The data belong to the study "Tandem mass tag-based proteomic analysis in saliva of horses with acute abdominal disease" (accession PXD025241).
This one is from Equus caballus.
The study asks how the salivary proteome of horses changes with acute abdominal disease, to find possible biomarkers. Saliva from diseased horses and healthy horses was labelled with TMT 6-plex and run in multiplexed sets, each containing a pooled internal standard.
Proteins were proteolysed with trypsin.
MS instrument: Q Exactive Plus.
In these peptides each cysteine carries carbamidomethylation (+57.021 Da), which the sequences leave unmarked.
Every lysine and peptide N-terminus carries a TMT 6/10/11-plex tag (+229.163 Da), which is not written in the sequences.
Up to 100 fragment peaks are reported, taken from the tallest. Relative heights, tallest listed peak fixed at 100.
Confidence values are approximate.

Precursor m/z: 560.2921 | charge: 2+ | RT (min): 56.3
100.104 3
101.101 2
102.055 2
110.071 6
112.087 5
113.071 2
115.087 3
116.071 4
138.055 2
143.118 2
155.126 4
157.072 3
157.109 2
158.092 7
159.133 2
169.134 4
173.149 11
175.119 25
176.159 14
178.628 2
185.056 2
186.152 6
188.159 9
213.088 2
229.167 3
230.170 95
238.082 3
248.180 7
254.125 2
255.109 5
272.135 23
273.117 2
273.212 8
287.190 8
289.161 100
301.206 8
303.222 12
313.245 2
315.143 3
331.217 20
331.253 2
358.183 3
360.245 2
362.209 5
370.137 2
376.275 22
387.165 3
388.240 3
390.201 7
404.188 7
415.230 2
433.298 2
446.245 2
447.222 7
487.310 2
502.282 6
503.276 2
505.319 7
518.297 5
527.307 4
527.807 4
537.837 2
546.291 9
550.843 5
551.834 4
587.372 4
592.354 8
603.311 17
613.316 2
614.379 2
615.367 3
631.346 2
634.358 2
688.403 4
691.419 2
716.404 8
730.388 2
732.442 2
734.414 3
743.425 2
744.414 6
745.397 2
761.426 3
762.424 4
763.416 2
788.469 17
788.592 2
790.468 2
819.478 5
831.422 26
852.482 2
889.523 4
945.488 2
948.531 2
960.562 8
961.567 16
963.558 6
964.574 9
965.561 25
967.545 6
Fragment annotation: 175.119: y1 +R, 289.161: y2 +N, 404.188: y3 +N[Deamidated], 730.388: y7, 390.201: b1 +C, 447.222: b2 +G, 546.291: b3 +V, 603.311: b4 +G, 831.422: b6 +IN[Deamidated], 157.109: y1-H2O, 158.092: y1-NH3, 272.135: y2-NH3, 387.165: y3-NH3, 362.209: a1, 518.297: a3, 112.087: immonium R-NH3, 230.170: tag ion
Peptide matches:
#1 CGVGIN[Deamidated]NR [0.99]
Modifications: deamidation on N6 | Precursor error: -0.8 ppm | Bonds covered: 7 of 7 | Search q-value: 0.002 | Source protein: Polymeric immunoglobulin receptor (PIGR, A0A9L0T780) | Precursor neutral mass: 1118.570 Da